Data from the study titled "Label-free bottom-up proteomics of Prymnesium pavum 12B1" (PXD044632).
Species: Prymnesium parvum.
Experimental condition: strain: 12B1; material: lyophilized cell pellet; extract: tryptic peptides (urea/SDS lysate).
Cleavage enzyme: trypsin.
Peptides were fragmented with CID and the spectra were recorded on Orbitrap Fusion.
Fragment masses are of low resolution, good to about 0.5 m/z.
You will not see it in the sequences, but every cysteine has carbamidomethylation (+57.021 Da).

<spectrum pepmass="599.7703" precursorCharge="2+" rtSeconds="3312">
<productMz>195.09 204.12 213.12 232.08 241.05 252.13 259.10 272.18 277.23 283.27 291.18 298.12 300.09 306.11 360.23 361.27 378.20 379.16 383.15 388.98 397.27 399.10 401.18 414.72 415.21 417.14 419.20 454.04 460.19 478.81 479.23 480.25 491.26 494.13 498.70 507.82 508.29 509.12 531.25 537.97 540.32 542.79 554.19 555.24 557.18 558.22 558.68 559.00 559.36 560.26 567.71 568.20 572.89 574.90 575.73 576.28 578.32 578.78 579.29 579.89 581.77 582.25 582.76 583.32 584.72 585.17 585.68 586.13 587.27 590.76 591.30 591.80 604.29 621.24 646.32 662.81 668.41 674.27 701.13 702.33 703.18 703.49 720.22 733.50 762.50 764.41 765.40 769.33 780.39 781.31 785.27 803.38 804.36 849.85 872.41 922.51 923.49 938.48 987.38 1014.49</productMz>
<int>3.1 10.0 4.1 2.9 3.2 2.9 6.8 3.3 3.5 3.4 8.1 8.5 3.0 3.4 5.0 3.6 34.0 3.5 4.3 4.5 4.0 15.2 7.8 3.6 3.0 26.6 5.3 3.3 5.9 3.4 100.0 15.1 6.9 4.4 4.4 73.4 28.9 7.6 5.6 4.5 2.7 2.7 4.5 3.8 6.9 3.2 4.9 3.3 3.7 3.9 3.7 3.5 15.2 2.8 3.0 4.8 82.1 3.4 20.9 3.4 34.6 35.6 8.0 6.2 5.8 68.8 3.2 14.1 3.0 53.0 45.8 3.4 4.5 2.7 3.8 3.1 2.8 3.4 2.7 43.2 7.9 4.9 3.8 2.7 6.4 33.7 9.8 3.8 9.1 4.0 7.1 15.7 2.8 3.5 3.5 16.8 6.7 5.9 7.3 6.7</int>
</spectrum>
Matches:
1) EM[+15.9949]GTWVTSSGK | confident, 99%
PTMs: oxidation on M2
Calculated monoisotopic mass: 1197.5336 Da
Mass error: -6.3 ppm
Share of listed intensity explained: 43%
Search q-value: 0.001
Source protein: Calreticulin (AB1Y20_008697, A0AB34IS83)
Position in protein: 41-51
Neutral mass: 1197.526 Da
Order not fixed by the main ion series: E1-M2, G3-T4, G10-K11
Peak labels: 204.12 y2+; 291.18 y3+; 378.20 y4+; 479.23 y5+; 578.32 y6+; 764.41 y7+; 922.51 y9+; 621.24 b5+; 720.22 b6+; 360.23 y4-H2O+; 560.26 y6-H2O+; 259.10 b2-H2O+; 417.14 b4-H2O+; 702.33 b6-H2O+; 803.38 b7-H2O+; 306.11 a3+; 590.76 parent-H2O++; 379.16 y4+ isotope; 480.25 y5+ isotope; 703.18 b6-H2O+ isotope; 765.40 y7+ isotope; 804.36 b7-H2O+ isotope; 923.49 y9+ isotope